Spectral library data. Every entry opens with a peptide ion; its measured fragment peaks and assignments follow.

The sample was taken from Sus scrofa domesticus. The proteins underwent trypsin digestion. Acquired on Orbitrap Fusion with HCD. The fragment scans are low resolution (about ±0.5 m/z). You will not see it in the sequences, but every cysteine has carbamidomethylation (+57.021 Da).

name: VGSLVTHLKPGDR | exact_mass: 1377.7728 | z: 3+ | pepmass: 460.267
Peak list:
444.19;999 y4,
685.41;680 y6,
572.34;651 y5,
175.06;616 y1,
462.39;548 y8(2+),
240.07;461,
640.52;445 y12(2+),
156.99;426 b2 or y1-H2O,
129.03;400 a2,
411.83;393 y7(2+),
923.53;383 y8,
822.51;351 y7,
201.13;317,
173.09;276,
511.90;256 y9(2+),
686.44;236 y6 13C,
239.03;227,
924.55;222 y8 13C,
445.24;183 y4 13C,
612.01;182 y11(2+),
251.09;182,
631.49;177 y12-H2O(2+),
823.48;174 y7 13C,
573.28;174 y5 13C,
244.16;173 b3,
352.19;167,
130.05;158,
258.07;152,
427.22;149 y4-NH3 or y12(3+),
708.44;136,
568.45;121 y10(2+),
311.12;119,
136.02;109,
158.08;106,
213.11;105,
338.17;103,
595.28;97,
451.33;94,
226.07;91 b3-H2O,
347.24;91 y3,
1022.52;87 y9,
223.08;80,
147.16;79,
641.40;78,
195.13;77,
199.08;77,
1023.57;75,
185.19;75,
555.31;75 y5-NH3,
463.30;73,
380.26;72,
494.67;71,
538.24;71,
422.89;70,
341.20;69,
241.22;68,
379.20;67,
578.28;67,
622.50;67,
623.29;67,
384.17;66,
632.32;66,
212.13;66,
245.26;65,
512.84;65,
155.12;63,
222.05;62,
211.16;61,
690.38;60,
577.35;60,
925.45;60,
242.17;59,
200.38;59,
453.31;58,
510.35;57,
651.32;56,
259.07;55,
353.25;55,
329.25;54,
502.89;54,
227.14;54,
312.16;53,
412.99;53,
480.30;52,
567.25;52,
144.98;52,
603.19;51,
300.15;50,
320.32;50,
554.42;50,
407.00;49,
520.38;49,
252.07;48,
137.14;48,
532.16;48,
410.37;47,
446.28;46,
691.18;46,
167.09;46,
663.41;46
$$$$
Certainty: 99%

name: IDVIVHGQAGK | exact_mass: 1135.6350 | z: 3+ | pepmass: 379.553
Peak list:
187.06;999 y2-NH3,
460.27;485 y5,
215.05;464,
597.31;452 y6,
299.26;430 y6(2+),
185.16;364,
129.10;355 y1-H2O,
237.11;226,
186.07;225,
204.07;225 y2,
275.12;222 y3,
696.42;210 y7,
195.02;190,
328.10;185 b3,
130.05;178,
323.12;172,
394.23;165,
201.12;150 a2,
598.34;147 y6 13C,
183.13;142,
213.11;139,
147.09;136 y1,
305.16;126,
697.37;119 y7 13C,
461.25;115 y5 13C,
229.07;113 b2,
451.29;108,
403.25;102 y4,
386.19;101 y4-NH3,
306.22;99,
350.01;96,
188.02;95,
294.13;93,
142.15;91,
175.09;90,
422.25;86,
809.59;80 y8,
348.67;80,
469.26;77,
257.06;75,
169.11;74,
165.99;74,
579.27;73,
127.01;73,
276.11;72,
493.26;68,
580.27;65,
405.34;65,
324.16;62,
288.21;61,
385.10;57,
311.20;57,
238.10;56,
220.19;55,
215.97;54,
423.26;53,
331.35;51,
157.12;49,
280.19;48,
212.11;48,
452.10;47,
443.31;47,
395.21;46,
167.01;44,
209.15;41,
407.21;41,
205.06;39,
387.12;39,
562.27;39,
283.12;38,
599.34;38,
470.21;38,
351.11;38,
332.31;37,
810.56;37 y8 13C,
300.13;35,
434.28;35,
297.26;35,
393.50;35,
143.09;34,
329.13;34,
170.04;33,
425.20;33,
621.41;33,
295.25;33,
404.26;32 y4 13C,
184.18;32,
366.31;32,
307.10;32,
282.21;32,
136.03;31,
550.36;31,
156.08;30,
265.14;30,
232.26;30,
507.24;30,
250.80;30,
535.31;30,
494.23;29,
402.22;29
$$$$
Certainty: 99%

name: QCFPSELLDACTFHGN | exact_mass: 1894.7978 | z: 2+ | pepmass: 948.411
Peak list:
272.08;999,
146.07;569,
327.20;553 y3,
1462.03;553,
939.67;530 parent-H2O(2+),
806.57;518 y7,
120.27;495 immonium F,
289.15;462 b2,
343.23;450,
921.72;444 y8,
436.35;441 b3,
614.57;422,
1461.08;417 y13,
655.71;400,
345.35;364,
1277.10;360,
931.89;352,
731.33;347 y13(2+) or b6-H2O,
735.41;339 y6,
296.23;336,
213.21;333,
271.16;331 b2-H2O,
807.55;327 y7 13C,
129.15;316,
1034.70;283 y9,
418.30;278 b3-H2O,
472.55;267,
273.06;258,
347.27;249,
540.52;247,
572.36;247,
1035.90;242,
181.24;240,
1147.75;233 y10,
474.39;232 y4,
342.41;229,
1438.22;228,
803.73;225,
328.20;223,
711.26;222,
204.20;216,
575.54;213 y5,
609.51;213,
730.41;208,
427.34;206,
922.60;203 y8 13C,
195.07;200,
656.70;195,
541.90;195,
887.06;195,
930.95;194,
981.91;192,
926.74;190,
562.28;182,
982.78;180,
873.61;178,
243.12;176,
428.55;173,
268.23;168,
643.70;167,
925.96;165,
448.92;162,
721.20;161,
753.38;160,
651.77;160,
828.53;159,
242.10;159,
244.21;159,
175.28;158,
461.13;156,
795.88;156,
183.28;156,
1346.92;155,
685.53;154,
550.37;153,
544.63;153,
400.44;152,
693.65;150,
1533.73;150,
419.36;149,
1295.90;149,
280.31;148,
516.30;147 b4-NH3,
390.43;147,
468.58;147,
680.69;146,
903.53;146 y8-H2O,
211.30;146,
762.65;146,
1181.66;145,
571.46;144,
371.19;144,
462.24;144,
503.67;143,
819.78;141,
647.48;140,
346.35;139,
168.09;138,
147.24;138,
546.60;137
$$$$
Certainty: 99%

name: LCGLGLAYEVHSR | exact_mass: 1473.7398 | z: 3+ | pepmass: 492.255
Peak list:
173.09;999,
861.40;917 y7,
790.42;739 y6,
131.11;586,
143.10;579,
627.34;568 y5,
720.39;551,
498.32;512 y4,
237.11;512,
209.10;475,
175.07;449 y1,
607.33;445 b11(2+),
399.18;441 y3,
584.25;424,
201.05;411,
615.33;375,
671.30;361,
136.07;359 immonium Y,
862.38;356 y7 13C,
1031.55;346 y9,
228.12;346,
784.39;324,
474.34;313,
171.07;310,
500.29;279,
331.16;267 b3,
218.05;266,
686.42;239,
473.32;233 a5,
791.38;232 y6 13C,
132.98;224,
157.11;216 y1-H2O,
274.11;215 b2,
262.15;213 y2,
1032.50;197 y9 13C,
395.62;185,
245.15;182 y2-NH3,
501.21;179,
313.09;174,
354.18;173,
240.06;172,
350.13;171,
183.15;165,
499.37;161 y4 13C,
217.07;152,
388.14;150,
200.13;149,
714.37;143,
944.48;142,
628.36;139 y5 13C,
815.40;139,
431.25;138 y7(2+),
242.22;136,
207.10;135,
616.39;134,
974.47;130 y8,
663.41;124,
288.18;122,
368.21;122,
246.10;118,
299.14;117,
257.04;115,
314.18;114,
516.55;113 y9(2+),
235.14;112,
572.38;110,
158.03;105,
130.00;100,
451.16;99,
843.41;97,
419.26;95,
211.16;94,
239.20;94,
164.11;94,
382.22;92 y3-NH3 or y10(3+),
357.34;91,
310.25;90,
286.13;89,
293.17;89,
185.06;89,
384.31;86,
437.17;85,
215.09;85,
238.15;84,
585.22;84,
456.29;83,
338.15;83,
371.22;81,
305.27;80,
400.25;80 y3 13C,
687.37;78,
385.41;78,
303.13;77 a3,
844.35;75,
187.12;74,
225.10;74,
571.30;73,
129.07;73,
212.13;73,
413.22;72
$$$$
Certainty: 99%

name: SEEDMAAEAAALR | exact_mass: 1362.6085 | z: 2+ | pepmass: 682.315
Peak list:
701.42;999 y7,
173.07;986,
772.48;945 y8,
217.06;805 b2,
189.08;606 a2,
630.36;544 y6,
501.41;530 y5,
773.41;526 y8 13C,
1018.54;499 y10,
702.37;491 y7 13C,
903.47;463 y9,
175.02;410 y1,
1147.56;305 y11,
338.18;304,
201.13;287,
1019.61;280 y10 13C,
461.14;240 b4,
245.14;238,
904.57;229 y9 13C,
647.76;215,
138.09;212,
1148.53;208 y11 13C,
506.37;208,
618.63;196,
924.47;191,
359.15;180 y3,
171.09;179,
324.18;179,
724.41;178,
227.15;178,
376.15;172,
430.28;172 y4,
823.42;170,
356.16;166,
631.34;164 y6 13C,
230.13;163,
443.15;163 b4-H2O,
502.38;161 y5 13C,
346.14;160 b3,
129.11;159,
505.12;158,
487.17;156,
174.12;155,
126.06;153,
288.19;152 y2,
395.13;151,
625.33;150,
694.38;149,
343.17;147,
342.19;147 y3-NH3 or y7-H2O(2+),
358.18;144,
147.06;143,
157.16;142 y1-H2O,
218.02;141,
185.10;141,
130.05;140,
374.11;139,
641.84;135,
673.94;135,
258.08;134,
516.28;134,
199.00;130 b2-H2O,
272.07;130,
244.09;128,
384.15;126,
927.39;124,
462.15;122,
472.34;121,
297.34;119,
713.36;118,
187.13;118,
226.18;115,
400.14;115,
143.16;114,
441.18;114,
357.14;111,
721.61;110,
367.18;109,
429.16;108,
574.27;108 b5-H2O or y11(2+),
610.32;108,
270.07;107,
498.37;107,
499.21;106,
274.05;103,
276.15;102,
684.57;102,
172.16;102,
271.08;102,
209.17;102,
212.02;99,
228.20;99,
587.34;97,
372.24;97,
128.17;96,
488.17;95,
282.00;95,
562.42;94,
868.54;94,
169.07;93
$$$$
Certainty: 99%

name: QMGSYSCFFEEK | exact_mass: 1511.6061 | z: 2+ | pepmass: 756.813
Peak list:
946.60;999 y7,
167.06;884,
184.08;778,
136.03;717 immonium Y,
387.26;608 b4-NH3,
552.41;561 y4,
748.31;526,
232.15;525 a2,
699.59;524 y5,
276.17;520 y2,
258.20;503,
369.21;488,
214.13;477,
947.65;460 y7 13C,
1253.74;438 y10,
147.11;400 y1,
859.57;397 y6,
1109.73;378 y8,
243.10;374,
1254.74;355 y10 13C,
129.07;336,
133.11;314,
242.17;310 b2-H2O,
405.34;297 y3,
943.69;280,
130.12;233,
395.26;225,
120.19;221 immonium F,
260.19;219 b2,
1110.70;212 y8 13C,
359.26;211,
244.19;208,
553.46;197 y4 13C,
215.06;188,
521.39;182,
860.52;180 y6 13C,
1090.65;177 b9-H2O,
277.10;174,
1219.77;169,
223.23;161,
504.36;160,
248.07;155,
700.53;153 y5 13C,
299.25;151 b3-H2O,
240.27;150,
388.19;150 b4-NH3 13C,
250.98;147,
300.24;136,
532.39;132,
944.73;127,
1196.80;126 y9,
406.30;124,
386.39;123 b4-H2O,
739.57;122,
915.60;121,
796.58;120,
259.17;119,
797.48;118,
350.29;118,
550.39;116 b5-NH3,
1220.76;116,
618.58;115,
144.94;113,
218.13;109,
127.04;107,
287.21;106,
392.33;106,
290.28;105,
584.39;104,
308.17;101,
404.42;99 b4,
424.37;98,
687.54;96,
205.21;94,
928.67;91,
368.23;91,
637.41;91 b6-NH3,
1091.64;90 b9-H2O 13C,
295.22;89,
549.52;88 b5-H2O,
486.24;88,
139.15;87,
233.13;87,
185.20;87,
370.29;87,
585.60;83,
341.23;82,
304.21;82,
213.26;82,
332.23;82,
377.38;79,
738.77;79,
225.17;79,
1197.82;79 y9 13C,
705.54;78,
534.48;76 y4-H2O,
166.05;75,
1062.74;74,
1235.84;74 y10-H2O,
280.25;73
$$$$
Certainty: 99%